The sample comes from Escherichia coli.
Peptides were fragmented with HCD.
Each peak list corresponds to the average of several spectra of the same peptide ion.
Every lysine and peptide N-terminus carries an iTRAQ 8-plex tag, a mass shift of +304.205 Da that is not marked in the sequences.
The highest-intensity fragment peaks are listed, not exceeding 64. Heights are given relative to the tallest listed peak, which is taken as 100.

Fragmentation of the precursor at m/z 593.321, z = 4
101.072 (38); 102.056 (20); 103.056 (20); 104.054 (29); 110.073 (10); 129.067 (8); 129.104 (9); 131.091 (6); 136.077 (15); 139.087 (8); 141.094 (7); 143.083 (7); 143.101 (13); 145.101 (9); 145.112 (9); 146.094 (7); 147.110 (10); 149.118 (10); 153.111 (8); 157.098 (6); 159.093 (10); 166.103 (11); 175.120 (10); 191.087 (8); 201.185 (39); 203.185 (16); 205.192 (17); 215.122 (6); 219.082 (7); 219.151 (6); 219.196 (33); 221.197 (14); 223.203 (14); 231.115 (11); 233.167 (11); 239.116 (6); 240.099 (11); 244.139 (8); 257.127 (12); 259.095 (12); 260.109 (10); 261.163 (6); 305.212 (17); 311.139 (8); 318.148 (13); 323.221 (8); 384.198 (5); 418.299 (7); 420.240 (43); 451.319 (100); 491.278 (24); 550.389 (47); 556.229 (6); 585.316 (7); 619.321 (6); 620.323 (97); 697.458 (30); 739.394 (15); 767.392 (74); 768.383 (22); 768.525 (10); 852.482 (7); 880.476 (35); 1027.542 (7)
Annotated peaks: 451.319 is y1; 550.389 is y2; 697.458 is y3; 420.240 is b1; 491.278 is b2; 620.323 is b3; 767.392 is b4; 880.476 is b5; 1027.542 is b6; 739.394 is a4; 852.482 is a5; 191.087 is int. SM-CO; 219.082 is int. SM; 233.167 is int. FL-CO; 257.127 is int. QQ; 260.109 is int. MQ; 261.163 is int. FL; 101.072 is imm. Q; 102.056 is imm. E; 104.054 is imm. M; 305.212 is cleaved tag; 768.383 is b4 13C
Peptide: DAEFLFTSMQQAFVK 0.99
Modifications: only the fixed ones
Theoretical neutral mass: 2369.2551 Da
Backbone bonds with an ion: 9 of 14
Source protein: Luciferase-like monooxygenase (yhbW, P0ADV5)
Residues: 234-248